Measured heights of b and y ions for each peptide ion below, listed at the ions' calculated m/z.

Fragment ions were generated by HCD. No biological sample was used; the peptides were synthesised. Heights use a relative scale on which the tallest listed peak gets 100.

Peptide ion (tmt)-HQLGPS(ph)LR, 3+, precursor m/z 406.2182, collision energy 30
```
175.119; 17 y1
184.118; 10 b1(2+)
248.147; 100 b2(2+)
276.631; 10 y4(2+)
288.203; 19 y2
304.690; 17 b3(2+)
305.141; 7 y5(2+)
333.200; 21 b4(2+)
367.229; 80 b1
455.201; 3 y3
495.288; 63 b2
608.372; 6 b3
609.276; 11 y5
665.393; 6 b4
722.360; 2 y6
```

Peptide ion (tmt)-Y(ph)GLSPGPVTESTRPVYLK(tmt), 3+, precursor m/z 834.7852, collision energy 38
```
376.276; 59 y1
424.776; 6 y5(2+)
473.200; 26 b1
489.360; 23 y2
530.221; 20 b2
553.350; 6 y7(2+)
596.866; 46 y8(2+)
643.305; 32 b3
652.423; 26 y3
661.388; 4 y9(2+)
711.911; 11 y10(2+)
730.337; 59 b4
751.492; 5 y4
809.972; 19 y12(2+)
827.390; 6 b5
827.906; 20 b13(2+)
838.483; 17 y13(2+)
848.544; 74 y5
884.412; 30 b6
887.009; 100 y14(2+)
930.525; 36 y15(2+)
987.067; 5 y16(2+)
1007.498; 4 b16(2+)
1015.578; 24 y17(2+)
1080.533; 12 b8
1192.725; 4 y8
1310.623; 7 b10
1321.768; 3 y9
1422.815; 3 y10
1618.937; 7 y12
1773.011; 6 y14
```

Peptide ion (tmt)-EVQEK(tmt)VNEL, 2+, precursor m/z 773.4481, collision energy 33
```
359.213; 68 b1
458.281; 29 b2
536.824; 48 b5(2+)
586.358; 69 b6(2+)
643.379; 63 b7(2+)
707.901; 100 b8(2+)
715.382; 25 b4
831.514; 23 y5
960.556; 10 y6
1088.615; 20 y7
1187.683; 22 y8
```

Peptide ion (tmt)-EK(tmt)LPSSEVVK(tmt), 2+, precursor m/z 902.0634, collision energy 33
```
359.213; 7 b1
376.276; 57 y1
475.344; 25 y2
574.413; 20 y3
615.361; 19 b7(2+)
664.895; 19 b8(2+)
714.429; 8 b9(2+)
716.471; 46 b2
722.961; 39 y9(2+)
829.555; 71 b3
974.572; 100 y7
1087.656; 17 y8
1229.714; 23 b7
1328.783; 27 b8
1427.851; 31 b9
1444.914; 5 y9
```

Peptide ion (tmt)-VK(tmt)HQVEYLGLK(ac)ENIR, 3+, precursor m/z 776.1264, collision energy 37
```
175.119; 39 y1
288.203; 8 y2
329.239; 17 b1
343.752; 14 b2(2+)
402.246; 19 y3
412.281; 50 b3(2+)
476.311; 100 b4(2+)
525.845; 42 b5(2+)
531.289; 10 y4
590.366; 99 b6(2+)
671.898; 37 b7(2+)
686.497; 12 b2
701.394; 14 y5
728.440; 15 b8(2+)
756.951; 38 b9(2+)
813.493; 13 b10(2+)
814.478; 15 y6
823.555; 8 b3
871.500; 53 y7
898.545; 5 b11(2+)
984.584; 25 y8
999.570; 11 y14(2+)
1076.630; 5 b14(2+)
1147.647; 31 y9
1276.690; 32 y10
1375.758; 21 y11
1503.817; 8 y12
1640.875; 5 y13
```

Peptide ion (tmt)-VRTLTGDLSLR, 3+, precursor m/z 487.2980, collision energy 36
```
175.119; 30 y1
243.174; 8 b2(2+)
288.203; 3 y2
293.697; 3 b3(2+)
329.239; 4 b1
350.239; 1 b4(2+)
375.235; 11 y3
400.763; 1 b5(2+)
429.274; 3 b6(2+)
486.787; 100 b7(2+)
488.319; 48 y4
543.329; 20 b8(2+)
566.328; 2 y10(2+)
586.845; 35 b9(2+)
603.346; 9 y5
643.388; 8 b10(2+)
660.367; 30 y6
761.415; 26 y7
874.499; 7 y8
972.568; 7 b7
975.547; 6 y9
1085.652; 2 b8
1172.684; 3 b9
```

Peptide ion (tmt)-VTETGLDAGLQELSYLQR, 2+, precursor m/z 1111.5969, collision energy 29
```
175.119; 10 y1
329.239; 31 b1
559.329; 32 b3
660.377; 12 b4
666.357; 9 y5
717.398; 7 b5
779.441; 21 y6
830.482; 19 b6
908.484; 8 y7
945.509; 100 b7
1016.546; 20 b8
1036.542; 7 y8
1073.568; 6 b9
1206.648; 9 y10
1277.685; 89 y11
1392.712; 17 y12
1443.753; 9 b12
1562.817; 17 y14
1663.865; 21 y15
1893.955; 35 y17
```